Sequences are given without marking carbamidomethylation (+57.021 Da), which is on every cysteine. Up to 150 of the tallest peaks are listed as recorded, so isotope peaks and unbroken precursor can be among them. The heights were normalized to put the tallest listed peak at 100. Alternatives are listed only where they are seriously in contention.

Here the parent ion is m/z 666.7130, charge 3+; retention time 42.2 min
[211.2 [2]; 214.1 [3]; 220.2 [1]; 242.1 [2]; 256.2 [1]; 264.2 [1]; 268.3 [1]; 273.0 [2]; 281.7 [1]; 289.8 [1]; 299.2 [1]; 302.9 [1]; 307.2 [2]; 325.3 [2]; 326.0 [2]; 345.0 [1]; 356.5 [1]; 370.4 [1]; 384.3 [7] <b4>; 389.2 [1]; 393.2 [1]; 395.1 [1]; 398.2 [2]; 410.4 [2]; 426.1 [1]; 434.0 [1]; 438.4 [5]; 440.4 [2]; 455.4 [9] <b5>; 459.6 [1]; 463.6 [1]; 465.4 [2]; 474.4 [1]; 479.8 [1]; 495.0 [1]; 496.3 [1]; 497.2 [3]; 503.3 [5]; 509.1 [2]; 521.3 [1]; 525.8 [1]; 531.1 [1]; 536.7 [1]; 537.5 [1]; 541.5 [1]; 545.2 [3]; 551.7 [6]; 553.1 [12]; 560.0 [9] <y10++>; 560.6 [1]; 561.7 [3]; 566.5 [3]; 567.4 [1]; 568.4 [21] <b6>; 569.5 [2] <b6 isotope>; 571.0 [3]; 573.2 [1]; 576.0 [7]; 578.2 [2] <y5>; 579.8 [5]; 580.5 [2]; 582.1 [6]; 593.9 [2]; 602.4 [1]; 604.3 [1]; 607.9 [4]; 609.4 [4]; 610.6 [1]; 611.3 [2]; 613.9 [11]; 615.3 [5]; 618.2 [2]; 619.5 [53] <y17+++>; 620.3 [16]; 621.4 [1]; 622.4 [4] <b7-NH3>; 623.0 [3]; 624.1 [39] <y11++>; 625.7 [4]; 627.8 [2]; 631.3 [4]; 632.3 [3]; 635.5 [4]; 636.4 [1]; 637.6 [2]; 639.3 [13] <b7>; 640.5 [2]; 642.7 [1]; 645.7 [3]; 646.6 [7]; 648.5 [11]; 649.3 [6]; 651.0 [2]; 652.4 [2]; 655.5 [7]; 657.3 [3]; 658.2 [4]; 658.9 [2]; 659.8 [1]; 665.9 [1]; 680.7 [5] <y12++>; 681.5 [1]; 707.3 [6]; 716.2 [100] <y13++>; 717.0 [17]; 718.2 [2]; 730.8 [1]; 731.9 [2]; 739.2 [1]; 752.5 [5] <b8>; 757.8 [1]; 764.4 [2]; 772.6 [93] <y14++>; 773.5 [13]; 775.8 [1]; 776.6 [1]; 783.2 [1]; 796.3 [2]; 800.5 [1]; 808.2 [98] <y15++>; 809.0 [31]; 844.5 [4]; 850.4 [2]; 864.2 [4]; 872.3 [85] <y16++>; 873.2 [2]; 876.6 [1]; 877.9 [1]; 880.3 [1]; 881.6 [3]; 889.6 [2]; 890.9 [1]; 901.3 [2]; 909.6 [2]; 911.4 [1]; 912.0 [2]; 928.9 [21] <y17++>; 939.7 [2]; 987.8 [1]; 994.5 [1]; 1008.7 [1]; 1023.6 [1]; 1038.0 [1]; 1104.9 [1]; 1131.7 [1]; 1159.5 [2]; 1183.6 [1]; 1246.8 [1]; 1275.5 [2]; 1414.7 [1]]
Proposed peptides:
* AALQAIALQLNDVVGSMKR (secure)
Matched intensity: 60%
Backbone bonds with an ion: 9 of 18
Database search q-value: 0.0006
Taxon: Trypanosoma brucei
Neutral mass: 1997.117 Da

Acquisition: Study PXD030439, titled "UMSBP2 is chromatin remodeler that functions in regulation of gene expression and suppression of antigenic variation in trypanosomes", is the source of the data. The specimen is from Trypanosoma brucei. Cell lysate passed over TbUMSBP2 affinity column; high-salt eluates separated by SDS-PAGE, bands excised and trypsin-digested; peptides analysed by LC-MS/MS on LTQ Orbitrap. Sample conditions: material: cell lysate; treatment: affinity pull-down with TbUMSBP2 bait; extract: high-salt eluate, SDS-PAGE gel band, tryptic digest. enzyme=trypsin. The peptide ions were fragmented by CID; the mass spectrometer was LTQ Orbitrap. Fragment m/z values are accurate only to about 0.5.